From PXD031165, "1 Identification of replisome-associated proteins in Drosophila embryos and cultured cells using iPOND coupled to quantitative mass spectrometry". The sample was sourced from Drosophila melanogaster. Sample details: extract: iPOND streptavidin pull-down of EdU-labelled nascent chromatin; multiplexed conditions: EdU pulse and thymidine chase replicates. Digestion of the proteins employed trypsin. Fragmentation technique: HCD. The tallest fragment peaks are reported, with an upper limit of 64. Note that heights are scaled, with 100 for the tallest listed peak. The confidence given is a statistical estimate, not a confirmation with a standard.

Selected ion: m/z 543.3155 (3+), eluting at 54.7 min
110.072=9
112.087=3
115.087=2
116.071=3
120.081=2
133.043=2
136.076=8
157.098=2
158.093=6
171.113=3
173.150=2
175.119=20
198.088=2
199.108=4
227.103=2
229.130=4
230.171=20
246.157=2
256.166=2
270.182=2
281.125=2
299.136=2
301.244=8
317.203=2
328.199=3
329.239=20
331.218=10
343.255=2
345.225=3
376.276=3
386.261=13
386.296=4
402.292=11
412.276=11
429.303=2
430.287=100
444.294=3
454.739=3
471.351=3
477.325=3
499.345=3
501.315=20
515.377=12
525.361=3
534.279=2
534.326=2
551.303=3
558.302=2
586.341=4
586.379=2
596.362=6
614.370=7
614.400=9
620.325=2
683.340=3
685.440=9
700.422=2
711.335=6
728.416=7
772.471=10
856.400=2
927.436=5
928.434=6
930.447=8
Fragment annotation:
ion	m/z
y1	175.119
y2	246.157
y3	345.225
y4	444.294
y5	501.315
y6	614.400
y7	685.440
y8	772.471
y11++	551.303
b1	331.218
b2	430.287
b4	614.370
b5	728.416
y1-NH3	158.093
y2-NH3	229.130
y3-NH3	328.199
b2-H2O	412.276
b4-H2O	596.362
a2	402.292
a3	499.345
a4	586.379
a5	700.422
int GV	157.098
int IG	171.113
int GVV	256.166
int IGV	270.182
int PSN-H2O	281.125
int PSN	299.136
immonium R-NH3	112.087
cleaved tag	230.171
Proposed sequence: [+229.1629]-TVPSNQSAIGVVAR, probability 99%
Mods: a TMT 6/10/11-plex tag on the N-terminus
Formula: C67[13C]4H123N20[15N]O22
Monoisotopic mass: 1626.9256 Da
Explained intensity: 65%
Bonds covered: 13 of 13
From protein: Glutamate synthase [NADH] (Glts, M9NFH8)
Residues: 194-207
Taxon: Drosophila melanogaster
Order not shown by the fragments: none